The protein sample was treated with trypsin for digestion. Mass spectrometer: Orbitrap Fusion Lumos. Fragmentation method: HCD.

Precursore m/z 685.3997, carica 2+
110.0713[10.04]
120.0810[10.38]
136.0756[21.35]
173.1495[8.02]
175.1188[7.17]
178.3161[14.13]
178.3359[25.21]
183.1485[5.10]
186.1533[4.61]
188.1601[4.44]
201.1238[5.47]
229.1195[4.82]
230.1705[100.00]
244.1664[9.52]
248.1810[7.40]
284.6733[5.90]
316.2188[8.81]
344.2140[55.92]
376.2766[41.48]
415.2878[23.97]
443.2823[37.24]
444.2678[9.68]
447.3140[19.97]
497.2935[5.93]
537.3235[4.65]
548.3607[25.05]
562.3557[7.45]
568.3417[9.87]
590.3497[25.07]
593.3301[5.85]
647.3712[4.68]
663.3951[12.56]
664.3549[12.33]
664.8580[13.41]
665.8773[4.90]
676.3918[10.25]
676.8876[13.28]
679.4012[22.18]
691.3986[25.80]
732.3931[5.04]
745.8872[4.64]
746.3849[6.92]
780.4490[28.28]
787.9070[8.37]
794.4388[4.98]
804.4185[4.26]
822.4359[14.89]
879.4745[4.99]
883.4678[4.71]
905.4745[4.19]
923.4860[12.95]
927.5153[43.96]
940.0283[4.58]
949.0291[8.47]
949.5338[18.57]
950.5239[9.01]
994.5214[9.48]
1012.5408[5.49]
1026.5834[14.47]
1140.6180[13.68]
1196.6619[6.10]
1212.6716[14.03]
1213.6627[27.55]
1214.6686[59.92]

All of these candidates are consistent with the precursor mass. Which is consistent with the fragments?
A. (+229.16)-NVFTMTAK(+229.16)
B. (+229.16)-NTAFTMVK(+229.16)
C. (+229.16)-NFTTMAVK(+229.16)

A, peptide (+229.16)-NVFTMTAK(+229.16). Series b and y, matched ions: 14 for A, 4 for B and 4 for C.

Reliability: very strong
Peak assignments:
y1: 376.2766
y2: 447.3140
y3: 548.3607
y4: 679.4012
y5: 780.4490
y6: 927.5153
y7: 1026.5834
b1: 344.2140
b2: 443.2823
b3: 590.3497
b4: 691.3986
b5: 822.4359
b6: 923.4860
b7: 994.5214
b5-H2O: 804.4185
b6-H2O: 905.4745
a1: 316.2188
a2: 415.2878
a3: 562.3557
a5: 794.4388
prec-H2O 2+: 676.3918
prec-NH3 2+: 676.8876
imm(F): 120.0810
cleaved tag: 230.1705